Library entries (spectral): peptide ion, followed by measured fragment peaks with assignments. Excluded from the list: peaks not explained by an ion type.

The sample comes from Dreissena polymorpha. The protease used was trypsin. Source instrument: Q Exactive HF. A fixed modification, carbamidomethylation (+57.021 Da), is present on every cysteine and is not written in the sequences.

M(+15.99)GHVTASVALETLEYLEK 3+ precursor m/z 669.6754
870.4159 ... 1.00 [b9]
700.3074 ... 0.62 [b7]
682.2949 ... 0.57 [b7-H2O]
895.4761 ... 0.55 [y7]
552.3022 ... 0.52 [y4]
799.3765 ... 0.47 [b8]
781.3680 ... 0.46 [b8-H2O]
1024.5177 ... 0.46 [y8]
243.1338 ... 0.43 [internal-LE]
681.3447 ... 0.43 [y5]
215.1397 ... 0.37 [internal-TL]
258.1447 ... 0.34 [y2-H2O]
147.1130 ... 0.33 [y1]
389.2402 ... 0.33 [y3]
613.2773 ... 0.28 [b6]
406.1972 ... 0.28 [internal-LEY]
794.4330 ... 0.27 [y6]
276.1549 ... 0.25 [y2]
435.7100 ... 0.24 [b9^2]
344.1818 ... 0.23 [internal-LET]
157.1337 ... 0.23 [internal-AL-CO]
441.1890 ... 0.21 [b4]
1006.5100 ... 0.21 [y8-H2O]
293.1129 ... 0.21 [internal-EY]
265.1176 ... 0.21 [internal-EY-CO]
1137.5977 ... 0.21 [y9]
187.1444 ... 0.20 [internal-TL-CO]
342.1198 ... 0.20 [b3]
326.1720 ... 0.19 [internal-LET-H2O]
400.1911 ... 0.18 [b8^2]
185.1282 ... 0.16 [internal-AL]
542.2360 ... 0.16 [b5]
413.1957 ... 0.16 [a4]
983.4949 ... 0.15 [b10]
201.1239 ... 0.15 [internal-VT]
852.4096 ... 0.14 [b9-H2O]
771.3773 ... 0.12 [a8]
877.4695 ... 0.11 [y7-H2O]
595.2682 ... 0.11 [b6-H2O]
341.6533 ... 0.11 [b7-H2O^2]
Probability correct: 99%

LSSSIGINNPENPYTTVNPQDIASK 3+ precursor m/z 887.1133
758.4043 ... 1.00 [y7]
872.4475 ... 0.88 [y8]
341.1452 ... 0.81 [internal-NPE]
1173.6036 ... 0.46 [y11]
233.1286 ... 0.36 [internal-PY-CO]
1072.5693 ... 0.33 [y10]
305.1818 ... 0.27 [y3]
357.1791 ... 0.26 [b4-H2O]
1433.7219 ... 0.25 [y13]
971.5180 ... 0.24 [y9]
201.1238 ... 0.22 [b2]
869.4440 ... 0.18 [b9-NH3]
261.1237 ... 0.17 [internal-PY]
454.2293 ... 0.17 [internal-PQDI]
234.1441 ... 0.16 [y2]
418.2652 ... 0.16 [y4]
533.2935 ... 0.15 [y5]
227.1022 ... 0.15 [internal-PE]
1226.5934 ... 0.13 [b12]
527.2815 ... 0.13 [b6-H2O]
226.1183 ... 0.13 [internal-PQ]
344.1593 ... 0.12 [internal-PYT-H2O]
1112.5435 ... 0.10 [b11]
199.1085 ... 0.10 [internal-PE-CO]
270.1443 ... 0.10 [b3-H2O]
525.2674 ... 0.09 [internal-PQDIA]
1336.6785 ... 0.09 [y12]
244.0924 ... 0.06 [internal-EN]
379.7049 ... 0.06 [y7^2]
362.1693 ... 0.06 [internal-PYT]
855.4352 ... 0.06 [y8-NH3]
1416.7085 ... 0.06 [y13-NH3]
1415.7209 ... 0.06 [y13-H2O]
229.0935 ... 0.05 [internal-NN]
399.2005 ... 0.05 [internal-GINN]
183.1124 ... 0.05 [b2-H2O]
854.4310 ... 0.05 [y8-H2O]
470.2597 ... 0.05 [b5-H2O]
1209.5925 ... 0.05 [b12-NH3]
Probability correct: 99%

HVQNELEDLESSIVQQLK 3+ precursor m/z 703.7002
965.4305 ... 1.00 [b8]
608.2773 ... 0.52 [b5]
615.3819 ... 0.51 [y5]
721.3627 ... 0.40 [b6]
902.5314 ... 0.38 [y8]
499.2899 ... 0.20 [y4-NH3]
850.4041 ... 0.19 [b7]
815.5014 ... 0.18 [y7]
728.4705 ... 0.17 [y6]
516.3204 ... 0.17 [y4]
1031.5706 ... 0.17 [y9]
388.2557 ... 0.16 [y3]
1078.5199 ... 0.15 [b9]
479.2352 ... 0.14 [b4]
147.1129 ... 0.13 [y1]
358.1626 ... 0.13 [internal-LED]
347.1836 ... 0.13 [b3-H2O]
371.2312 ... 0.13 [y3-NH3]
237.1349 ... 0.12 [b2]
498.3047 ... 0.12 [y4-H2O]
370.2460 ... 0.12 [y3-H2O]
356.1941 ... 0.12 [internal-VQQ]
304.6434 ... 0.10 [b5^2]
361.1852 ... 0.10 [b6^2]
Probability correct: 99%

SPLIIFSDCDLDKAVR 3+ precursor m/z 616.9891
298.1753 ... 1.00 [b3]
1178.5448 ... 0.75 [y10]
157.0968 ... 0.71 [a2]
175.1192 ... 0.70 [y1]
199.1807 ... 0.62 [internal-LI-CO]
185.0919 ... 0.61 [b2]
473.3184 ... 0.60 [y4]
274.1870 ... 0.60 [y2]
233.1647 ... 0.50 [internal-IF-CO]
663.3109 ... 0.45 [y11^2]
1325.6154 ... 0.44 [y11]
227.1755 ... 0.41 [internal-LI]
589.7775 ... 0.38 [y10^2]
976.4785 ... 0.36 [y8]
1091.5117 ... 0.35 [y9]
183.1489 ... 0.32 [internal-PL-CO]
211.1439 ... 0.30 [internal-PL]
701.4304 ... 0.29 [y6]
588.3486 ... 0.29 [y5]
488.7481 ... 0.28 [y8^2]
261.1593 ... 0.23 [internal-IF]
411.2599 ... 0.20 [b4]
280.1655 ... 0.20 [b3-H2O]
345.2239 ... 0.19 [y3]
816.4602 ... 0.18 [y7]
383.2655 ... 0.16 [a4]
719.8505 ... 0.08 [y12^2]
324.2279 ... 0.08 [internal-PLI]
133.0431 ... 0.08 [immonium C(cam)]
276.0645 ... 0.07 [internal-DC]
200.1402 ... 0.06 [internal-KA]
229.1183 ... 0.06 [internal-DL]
Probability correct: 99%